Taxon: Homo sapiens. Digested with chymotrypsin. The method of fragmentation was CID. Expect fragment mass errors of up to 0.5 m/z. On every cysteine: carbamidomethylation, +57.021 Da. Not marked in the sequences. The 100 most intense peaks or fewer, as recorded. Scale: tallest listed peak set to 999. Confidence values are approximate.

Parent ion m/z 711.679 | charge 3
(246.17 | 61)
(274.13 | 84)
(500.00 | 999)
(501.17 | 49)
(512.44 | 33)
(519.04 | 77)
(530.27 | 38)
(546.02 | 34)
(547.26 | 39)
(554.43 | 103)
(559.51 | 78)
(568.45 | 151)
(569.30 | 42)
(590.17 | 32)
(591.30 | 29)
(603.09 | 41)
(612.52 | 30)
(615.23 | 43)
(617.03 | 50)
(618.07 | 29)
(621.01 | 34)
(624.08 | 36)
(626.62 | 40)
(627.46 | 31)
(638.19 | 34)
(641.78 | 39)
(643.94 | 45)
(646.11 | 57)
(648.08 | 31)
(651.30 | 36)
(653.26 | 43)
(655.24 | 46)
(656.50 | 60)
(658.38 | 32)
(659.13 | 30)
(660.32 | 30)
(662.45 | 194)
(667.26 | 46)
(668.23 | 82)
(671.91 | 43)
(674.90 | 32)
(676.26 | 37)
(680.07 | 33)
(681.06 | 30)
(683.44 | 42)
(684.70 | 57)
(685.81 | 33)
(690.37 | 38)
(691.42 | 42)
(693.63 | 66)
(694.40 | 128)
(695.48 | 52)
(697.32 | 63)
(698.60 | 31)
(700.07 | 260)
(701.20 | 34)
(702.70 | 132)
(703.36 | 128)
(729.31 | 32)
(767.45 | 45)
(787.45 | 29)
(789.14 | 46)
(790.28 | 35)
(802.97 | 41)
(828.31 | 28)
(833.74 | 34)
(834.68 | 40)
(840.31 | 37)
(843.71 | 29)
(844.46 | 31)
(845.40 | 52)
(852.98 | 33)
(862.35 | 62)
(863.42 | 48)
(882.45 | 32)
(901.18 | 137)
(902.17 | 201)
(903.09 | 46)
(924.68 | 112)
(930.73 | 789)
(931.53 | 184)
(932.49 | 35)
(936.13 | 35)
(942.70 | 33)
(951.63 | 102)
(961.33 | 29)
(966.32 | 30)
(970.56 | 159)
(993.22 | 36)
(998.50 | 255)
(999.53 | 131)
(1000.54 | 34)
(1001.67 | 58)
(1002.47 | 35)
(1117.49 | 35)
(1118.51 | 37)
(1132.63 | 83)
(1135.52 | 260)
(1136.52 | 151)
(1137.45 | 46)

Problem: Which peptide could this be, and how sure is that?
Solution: CIGPEGDLHGVPPGECAVRL
Est. probability: 99%
Not ruled out: none close

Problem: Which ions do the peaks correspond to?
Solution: a(2)+ 246.17, b(2)+ 274.13, y(9)++ 500.00, b(11)++ 568.45, b(19)+++ 668.23, y(13)++ 702.70, y(17)++ 902.17, y(18)++ 930.73, y(9)+ 998.50, y(9)+ 13C 999.53, b(11)+ 1135.52, b(11)+ 13C 1136.52

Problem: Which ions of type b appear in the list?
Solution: b2, b11 and b19.

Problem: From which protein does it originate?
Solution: Betaine--homocysteine S-methyltransferase 1 (BHMT, Q93088), residues 186 to 205.